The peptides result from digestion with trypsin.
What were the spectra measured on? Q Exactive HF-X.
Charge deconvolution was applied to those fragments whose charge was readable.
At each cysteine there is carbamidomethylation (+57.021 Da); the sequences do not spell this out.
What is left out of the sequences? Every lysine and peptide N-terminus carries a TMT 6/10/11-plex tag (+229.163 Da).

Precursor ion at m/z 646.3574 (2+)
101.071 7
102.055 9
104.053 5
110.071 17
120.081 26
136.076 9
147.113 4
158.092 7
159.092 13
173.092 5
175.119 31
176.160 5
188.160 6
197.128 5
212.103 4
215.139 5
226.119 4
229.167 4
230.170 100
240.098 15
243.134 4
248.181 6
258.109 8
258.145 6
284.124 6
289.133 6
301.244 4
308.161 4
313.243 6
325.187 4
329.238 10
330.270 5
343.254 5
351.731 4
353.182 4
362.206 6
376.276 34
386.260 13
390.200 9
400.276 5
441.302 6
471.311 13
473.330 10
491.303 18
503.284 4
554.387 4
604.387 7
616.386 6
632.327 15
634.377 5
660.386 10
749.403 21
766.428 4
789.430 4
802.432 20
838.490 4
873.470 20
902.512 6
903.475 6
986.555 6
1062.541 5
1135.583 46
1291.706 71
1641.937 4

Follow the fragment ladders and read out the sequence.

A precursor at m/z 646.3574 with charge 2+ means a neutral mass of 1290.700 Da.

Series: y; read from: C-terminus; start: water plus a proton (19.018):
y1 175.119: +156.101 = R
y? 660.386: +485.267 = a gap, not read here
y? 789.430: +129.044 = E
y? 902.512: +113.082 = L/I
The gap from the last y ion to the whole peptide (MH+) is 389.20, which corresponds to C(+57.02) with the terminal +229.16

The b series goes from the N-terminus, and its starting value is a proton (1.007):
b1 390.200: +389.193 = C(+57.02) with the terminal +229.16
b2 503.284: +113.084 = L/I
b3 632.327: +129.043 = E
b5 802.432: +170.105 = a gap that could be A + V, or G + L/I
b6 873.470: +71.038 = A
b7 986.555: +113.085 = L/I
Going from the last b ion to the whole peptide (MH+ minus water): 287.14 = a gap that could be M + R, or T + W

Given the precursor mass, the b ion at 986.555 and the y ion at 175.119 break bonds that are 131.04 apart: M

Putting the steps together: CLE[170.105]ALMR. This is not a full sequence. L stands for leucine or isoleucine, which have the same mass.

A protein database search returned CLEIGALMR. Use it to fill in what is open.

IG weighs 170.106, for the gap of 170.105.
Peptide mass: 1290.699 Da (calculated).

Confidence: 99%
Peaks accounted for: whole tag (230.170), precursor (1291.706), y1 (175.119), b6 (873.470), b5 (802.432), b3 (632.327), y6 (660.386), b1 (390.200), imm E (102.055), y1-NH3 (158.092), y2-NH3 (289.133), b7 (986.555), y8 (902.512), a1 (362.206), imm M (104.053), y7 (789.430), b2 (503.284)